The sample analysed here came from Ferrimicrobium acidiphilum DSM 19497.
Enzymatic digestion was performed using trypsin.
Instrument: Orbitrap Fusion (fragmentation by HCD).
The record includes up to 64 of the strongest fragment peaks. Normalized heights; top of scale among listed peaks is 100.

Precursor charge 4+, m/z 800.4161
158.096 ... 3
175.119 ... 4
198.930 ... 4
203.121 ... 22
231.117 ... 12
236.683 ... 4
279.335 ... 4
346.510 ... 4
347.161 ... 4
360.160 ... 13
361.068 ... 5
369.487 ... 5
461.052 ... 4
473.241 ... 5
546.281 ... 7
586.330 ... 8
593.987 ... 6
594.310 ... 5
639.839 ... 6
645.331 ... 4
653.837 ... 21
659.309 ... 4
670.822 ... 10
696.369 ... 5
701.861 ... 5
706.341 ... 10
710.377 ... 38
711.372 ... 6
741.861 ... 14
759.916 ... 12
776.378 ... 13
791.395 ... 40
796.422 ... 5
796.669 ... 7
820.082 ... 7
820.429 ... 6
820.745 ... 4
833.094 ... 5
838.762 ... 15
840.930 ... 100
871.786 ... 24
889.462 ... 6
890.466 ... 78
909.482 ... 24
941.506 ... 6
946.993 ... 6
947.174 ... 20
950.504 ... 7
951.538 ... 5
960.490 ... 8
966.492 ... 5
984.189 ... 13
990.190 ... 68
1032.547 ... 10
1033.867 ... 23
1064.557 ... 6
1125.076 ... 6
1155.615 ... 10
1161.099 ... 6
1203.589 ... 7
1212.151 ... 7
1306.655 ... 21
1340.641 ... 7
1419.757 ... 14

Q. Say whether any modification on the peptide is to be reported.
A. No, none to report.

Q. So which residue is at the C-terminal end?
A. Arginine (R)

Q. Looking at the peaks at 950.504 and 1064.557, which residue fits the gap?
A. The match is asparagine (N): gap 114.053, residue mass 114.043.

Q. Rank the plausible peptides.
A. {"VMELLVGHANAGNLVVVAAHDQAITEYAHR": "99%"}

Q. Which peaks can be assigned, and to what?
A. y1 175.119 | a2 203.121 | b2 231.117 | b3 360.160 | b4 473.241 | y4 546.281 | b5 586.330 | y16+++ 593.987 | b13-NH3++ 645.331 | b13++ 653.837 | y11++ 670.822 | b14-NH3++ 701.861 | y12++ 706.341 | b14++ 710.377 | y13++ 741.861 | b15++ 759.916 | y6 776.378 | y14++ 791.395 | y24+++ 838.762 | y15++ 840.930 | y25+++ 871.786 | y7 889.462 | y16++ 890.466 | y26+++ 909.482 | y17++ 946.993 | y27+++ 947.174 | b9 950.504 | y8 960.490 | y28+++ 990.190 | y19++ 1032.547 | y29+++ 1033.867 | b10 1064.557 | y21++ 1125.076 | b23++ 1155.615 | y10 1203.589 | b24++ 1212.151 | b13 1306.655 | y11 1340.641 | b14 1419.757

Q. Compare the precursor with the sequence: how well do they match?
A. The deviation from the calculated m/z of 800.4174 is -1.6 ppm.